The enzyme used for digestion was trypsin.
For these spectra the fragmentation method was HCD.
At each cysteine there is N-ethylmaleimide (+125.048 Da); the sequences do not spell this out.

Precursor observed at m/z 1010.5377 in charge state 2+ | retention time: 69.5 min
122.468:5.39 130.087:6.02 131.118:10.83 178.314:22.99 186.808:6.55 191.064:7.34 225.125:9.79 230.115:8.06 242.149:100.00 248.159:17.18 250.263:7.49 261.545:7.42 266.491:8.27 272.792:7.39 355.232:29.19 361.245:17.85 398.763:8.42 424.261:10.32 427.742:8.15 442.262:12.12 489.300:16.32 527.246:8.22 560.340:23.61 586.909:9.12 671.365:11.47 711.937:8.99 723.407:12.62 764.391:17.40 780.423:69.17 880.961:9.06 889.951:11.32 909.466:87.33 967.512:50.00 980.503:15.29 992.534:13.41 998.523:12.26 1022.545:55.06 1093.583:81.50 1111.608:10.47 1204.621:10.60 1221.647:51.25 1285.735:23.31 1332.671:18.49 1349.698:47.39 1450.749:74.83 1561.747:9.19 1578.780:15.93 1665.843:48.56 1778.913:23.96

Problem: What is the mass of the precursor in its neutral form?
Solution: Neutral mass = 2 × (m/z − 1.00728) = 2019.061 Da.

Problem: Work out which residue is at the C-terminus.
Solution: Lysine [K].

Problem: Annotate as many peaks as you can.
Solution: 130.087 (y1-NH3), 225.125 (b2-NH3), 230.115 (QT internal), 242.149 (b2), 248.159 (y2), 355.232 (b3), 361.245 (y3), 442.262 (b4), 489.300 (y4), 560.340 (y5), 671.365 (b6), 723.407 (y6), 780.423 (y7), 880.961 (y16-H2O^2), 889.951 (y16^2), 909.466 (y8), 980.503 (b9-H2O), 998.523 (b9), 1022.545 (y9), 1093.583 (y10), 1111.608 (b10), 1204.621 (y11-NH3), 1221.647 (y11), 1332.671 (y12-NH3), 1349.698 (y12), 1450.749 (y13), 1665.843 (y15), 1778.913 (y16)

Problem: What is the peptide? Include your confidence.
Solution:
  LQLSQTQQAIEGYAQLTK	99%

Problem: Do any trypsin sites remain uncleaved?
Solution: No missed sites.

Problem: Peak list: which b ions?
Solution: b2, b3, b4, b6, b9 and b10.

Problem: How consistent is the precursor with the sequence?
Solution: Since the calculated m/z is 1010.5391, the error works out to -1.4 ppm.